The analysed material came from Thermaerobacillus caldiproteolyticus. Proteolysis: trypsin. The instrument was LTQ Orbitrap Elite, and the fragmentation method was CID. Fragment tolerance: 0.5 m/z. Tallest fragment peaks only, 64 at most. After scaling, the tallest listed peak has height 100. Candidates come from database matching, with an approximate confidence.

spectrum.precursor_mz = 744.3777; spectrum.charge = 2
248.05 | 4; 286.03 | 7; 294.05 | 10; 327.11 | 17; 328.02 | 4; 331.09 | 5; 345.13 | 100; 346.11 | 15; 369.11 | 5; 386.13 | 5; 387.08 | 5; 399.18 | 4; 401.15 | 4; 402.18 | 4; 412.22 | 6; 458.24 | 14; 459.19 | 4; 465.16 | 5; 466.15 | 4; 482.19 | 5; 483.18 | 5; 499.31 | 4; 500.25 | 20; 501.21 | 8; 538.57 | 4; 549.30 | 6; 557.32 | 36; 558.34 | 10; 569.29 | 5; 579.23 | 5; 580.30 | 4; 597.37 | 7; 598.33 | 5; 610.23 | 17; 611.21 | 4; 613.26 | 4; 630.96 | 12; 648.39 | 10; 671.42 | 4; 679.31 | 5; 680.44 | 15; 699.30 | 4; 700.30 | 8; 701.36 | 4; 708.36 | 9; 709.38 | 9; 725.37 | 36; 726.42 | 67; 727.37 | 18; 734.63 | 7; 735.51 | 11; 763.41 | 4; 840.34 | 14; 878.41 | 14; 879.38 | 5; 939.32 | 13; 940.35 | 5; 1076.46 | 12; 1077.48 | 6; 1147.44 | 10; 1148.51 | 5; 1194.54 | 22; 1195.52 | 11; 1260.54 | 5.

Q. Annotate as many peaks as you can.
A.
ion	m/z
y2	294.05
b4	412.22
y4	466.15
b5	549.30
y6	610.23
y6+i	611.21
y12²⁺	630.96
b6	648.39
y13²⁺	680.44
y7	725.37
precursor-H2O²⁺	735.51
b7	763.41
y8	840.34
b8	878.41
b8+i	879.38
y9	939.32
y9+i	940.35
y10	1076.46
y10+i	1077.48
y11	1147.44
y11+i	1148.51
b12	1194.54
b12+i	1195.52
y12	1260.54

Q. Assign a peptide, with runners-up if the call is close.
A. KVIAHVDDGSGDFK
Conf.: 0.99
Other possibilities: none close

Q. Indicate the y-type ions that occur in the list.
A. y2, y4, y6, y7, y8, y9, y10, y11, y12 and y13.

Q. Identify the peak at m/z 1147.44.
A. You are looking at y11 at m/z 1147.44, which corresponds to the last 11 residues (AHVDDGSGDFK), charge 1+.

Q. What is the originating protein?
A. Penicillin-binding protein 1A (HNR31_001846, A0A7V9Z6S8), residues 637 to 650.